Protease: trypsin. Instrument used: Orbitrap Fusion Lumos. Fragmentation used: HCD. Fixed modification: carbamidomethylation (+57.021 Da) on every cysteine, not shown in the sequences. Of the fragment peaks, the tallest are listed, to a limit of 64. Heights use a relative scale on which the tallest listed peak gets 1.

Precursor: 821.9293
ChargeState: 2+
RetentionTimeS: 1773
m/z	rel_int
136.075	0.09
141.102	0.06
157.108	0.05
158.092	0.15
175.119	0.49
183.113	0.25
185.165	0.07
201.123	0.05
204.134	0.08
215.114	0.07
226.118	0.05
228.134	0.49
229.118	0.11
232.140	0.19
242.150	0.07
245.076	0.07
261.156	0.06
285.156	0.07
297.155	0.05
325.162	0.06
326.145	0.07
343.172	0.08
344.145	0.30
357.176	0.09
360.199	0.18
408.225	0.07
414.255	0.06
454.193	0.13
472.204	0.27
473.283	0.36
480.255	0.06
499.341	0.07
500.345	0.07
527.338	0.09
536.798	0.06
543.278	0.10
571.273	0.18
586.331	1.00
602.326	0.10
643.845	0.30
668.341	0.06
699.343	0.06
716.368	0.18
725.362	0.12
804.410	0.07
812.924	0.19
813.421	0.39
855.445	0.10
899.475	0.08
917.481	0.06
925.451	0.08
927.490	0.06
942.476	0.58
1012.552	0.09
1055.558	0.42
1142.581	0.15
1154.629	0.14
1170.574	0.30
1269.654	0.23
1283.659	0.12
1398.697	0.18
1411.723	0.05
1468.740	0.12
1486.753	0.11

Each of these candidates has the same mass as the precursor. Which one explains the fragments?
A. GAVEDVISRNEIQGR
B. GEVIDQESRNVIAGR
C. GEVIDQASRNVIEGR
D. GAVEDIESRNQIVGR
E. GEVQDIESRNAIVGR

It is A, GAVEDVISRNEIQGR. A count of matched b and y ions gives 19 for A, 4 for B, 4 for C, 9 for D and 4 for E.

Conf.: 99%
Fragment ions: y1-H2O 157.108; y1-NH3 158.092; y1 175.119; internal IS-H2O 183.113; internal IS 201.123; y2-NH3 215.114; b3 228.134; internal VE 229.118; y2 232.140; internal IQ 242.150; internal ED 245.076; y3-NH3 343.172; internal VED 344.145; b4 357.176; y3 360.199; b5-H2O 454.193; b5 472.204; y4 473.283; y8 2+ 480.255; y9 2+ 536.798; a6 543.278; b6 571.273; y10 2+ 586.331; y5 602.326; y11 2+ 643.845; y6-NH3 699.343; y6 716.368; prec-H2O 2+ 812.924; prec-NH3 2+ 813.421; y7-NH3 855.445; b9 927.490; y8-NH3 942.476; y9-NH3 1055.558; a11 1142.581; y10-NH3 1154.629; b11 1170.574; y11-NH3 1269.654; b12 1283.659; y12-NH3 1398.697; b13 1411.723; b14 1468.740